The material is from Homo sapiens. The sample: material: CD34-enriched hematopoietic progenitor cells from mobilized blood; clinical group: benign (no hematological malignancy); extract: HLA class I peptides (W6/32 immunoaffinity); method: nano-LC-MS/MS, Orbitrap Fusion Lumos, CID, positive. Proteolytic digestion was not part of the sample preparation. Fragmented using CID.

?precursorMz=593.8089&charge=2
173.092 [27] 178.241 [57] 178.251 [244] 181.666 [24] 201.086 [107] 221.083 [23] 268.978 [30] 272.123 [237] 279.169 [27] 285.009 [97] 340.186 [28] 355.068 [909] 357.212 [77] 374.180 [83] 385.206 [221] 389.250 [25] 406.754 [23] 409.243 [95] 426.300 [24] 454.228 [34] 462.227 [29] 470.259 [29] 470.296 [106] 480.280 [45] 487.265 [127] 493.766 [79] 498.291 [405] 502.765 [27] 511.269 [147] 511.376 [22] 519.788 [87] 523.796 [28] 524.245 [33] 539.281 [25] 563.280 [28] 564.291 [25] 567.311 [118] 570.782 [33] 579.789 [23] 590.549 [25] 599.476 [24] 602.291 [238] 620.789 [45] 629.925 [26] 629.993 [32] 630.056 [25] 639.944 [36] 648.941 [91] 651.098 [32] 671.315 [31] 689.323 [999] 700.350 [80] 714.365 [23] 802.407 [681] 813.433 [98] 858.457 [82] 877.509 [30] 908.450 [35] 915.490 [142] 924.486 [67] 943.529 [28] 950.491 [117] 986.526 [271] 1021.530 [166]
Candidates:
1. AEALLSDLHAF: very high, 99%
Mass error: +0.2 ppm; Matched intensity: 64%
Peak annotations: a2 = 173.092; b2 = 201.086; b3 = 272.123; a4 = 357.212; y3 = 374.180; b4 = 385.206; a5 = 470.296; b5-18 = 480.280; y4 = 487.265; y9^2 = 493.766; b5 = 498.291; b10^2 = 511.269; b6-18 = 567.311; y5 = 602.291; y6-18 = 671.315; y6 = 689.323; b7 = 700.350; y7 = 802.407; b8 = 813.433; y8 = 915.490; b9 = 950.491; y9 = 986.526; b10 = 1021.530